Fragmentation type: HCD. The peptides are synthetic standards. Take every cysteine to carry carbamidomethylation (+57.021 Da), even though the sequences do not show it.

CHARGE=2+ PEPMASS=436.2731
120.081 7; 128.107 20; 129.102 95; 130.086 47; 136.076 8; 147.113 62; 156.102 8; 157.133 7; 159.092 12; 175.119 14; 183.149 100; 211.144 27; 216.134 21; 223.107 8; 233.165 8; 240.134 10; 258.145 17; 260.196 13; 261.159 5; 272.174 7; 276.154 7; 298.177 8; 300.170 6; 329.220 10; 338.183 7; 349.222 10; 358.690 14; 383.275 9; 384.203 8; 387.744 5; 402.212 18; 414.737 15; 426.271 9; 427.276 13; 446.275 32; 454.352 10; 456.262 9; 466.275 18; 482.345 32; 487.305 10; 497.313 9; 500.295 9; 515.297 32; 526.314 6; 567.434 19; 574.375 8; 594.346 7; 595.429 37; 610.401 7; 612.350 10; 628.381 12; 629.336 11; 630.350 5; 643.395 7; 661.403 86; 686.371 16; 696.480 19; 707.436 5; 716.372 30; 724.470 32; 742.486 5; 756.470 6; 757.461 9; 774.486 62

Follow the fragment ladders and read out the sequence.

From precursor m/z 436.2731 and charge 2+, the neutral mass comes to 870.532 Da.

y series, C-terminal residue first, counted from water plus a proton (19.018):
y1 147.113: +128.095 = K
y2 260.196: +113.083 = L/I
y3 446.275: +186.079 = W
y4 574.375: +128.100 = K
y5 661.403: +87.028 = S
y6 774.486: +113.083 = L/I
Subtract the last y ion from the whole peptide (MH+): 97.05 = P

b fragments, read from the N-terminus, starting with one proton (1.007):
b2 211.144: +210.137 = a gap consistent with L/I + P
b3 298.177: +87.033 = S
b4 426.271: +128.094 = K
b5 612.350: +186.079 = W
MH+ minus water minus the last b ion: 241.18 = a gap consistent with K + L/I

Matched peptide: PLSKWLK. Calculated mass: 870.533 Da. Caveat: nothing in these steps tells L from I.

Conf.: confident, 99%
Ion assignments: y1 147.11 | y2 260.20 | y3 446.28 | y4 574.38 | y5 661.40 | y6 774.49 | y6++ 387.74 | b2 211.14 | b3 298.18 | b4 426.27 | b5 612.35 | y1-H2O 129.10 | y1-NH3 130.09 | y5-H2O 643.40 | y6-H2O 756.47 | y6-NH3 757.46 | a2 183.15 | int(SK) 216.13 | int(WL-CO) 272.17 | int(WL) 300.17 | int(LSK) 329.22 | int(SKW-H2O) 384.20 | int(SKW) 402.21 | int(LSKW) 515.30 | immonium W 159.09